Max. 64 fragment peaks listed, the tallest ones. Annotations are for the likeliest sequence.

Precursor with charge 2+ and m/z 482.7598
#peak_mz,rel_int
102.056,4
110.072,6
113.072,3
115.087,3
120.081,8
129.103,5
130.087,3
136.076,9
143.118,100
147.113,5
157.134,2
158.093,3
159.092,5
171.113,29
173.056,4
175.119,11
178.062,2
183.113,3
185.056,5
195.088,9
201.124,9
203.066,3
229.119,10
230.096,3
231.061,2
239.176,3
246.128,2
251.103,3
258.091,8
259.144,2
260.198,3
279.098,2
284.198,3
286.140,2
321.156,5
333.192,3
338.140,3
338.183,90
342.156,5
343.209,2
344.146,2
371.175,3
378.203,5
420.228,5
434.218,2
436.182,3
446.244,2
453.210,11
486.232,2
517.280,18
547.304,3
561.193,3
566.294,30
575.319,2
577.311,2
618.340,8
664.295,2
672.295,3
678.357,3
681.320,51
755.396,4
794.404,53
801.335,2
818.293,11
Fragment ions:
m/z 175.119: y1 +R
m/z 338.183: y2 +Y
m/z 453.210: y3 +D
m/z 566.294: y4 +I
m/z 681.320: y5 +D
m/z 794.404: y6 +L
m/z 171.113: b2 +GI
m/z 284.198: b3 +L
m/z 158.093: y1-NH3
m/z 321.156: y2-NH3
m/z 436.182: y3-NH3
m/z 664.295: y5-NH3
m/z 143.118: a2
m/z 201.124: internal LD-CO
m/z 229.119: internal LD
m/z 251.103: internal DY-CO
m/z 279.098: internal DY
m/z 344.146: internal DID
m/z 136.076: immonium Y
Peptide call: GILDIDYR, very strong, 99%
Share of listed intensity explained: 70% | Backbone bonds with an ion: 6 of 7 | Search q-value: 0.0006 | From protein: Aminopeptidase NAALADL1-like (LOC116297040, A0A6P8HXE0) | Protein positions: 293-300 | Precursor neutral mass: 963.505 Da

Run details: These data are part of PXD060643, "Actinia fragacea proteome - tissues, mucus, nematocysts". Derived from Actinia fragacea. Sample details: extract: SDT buffer protein extract, trypsin digest. Digestion was done with trypsin. Fragmentation by HCD; spectra measured on Q Exactive HF.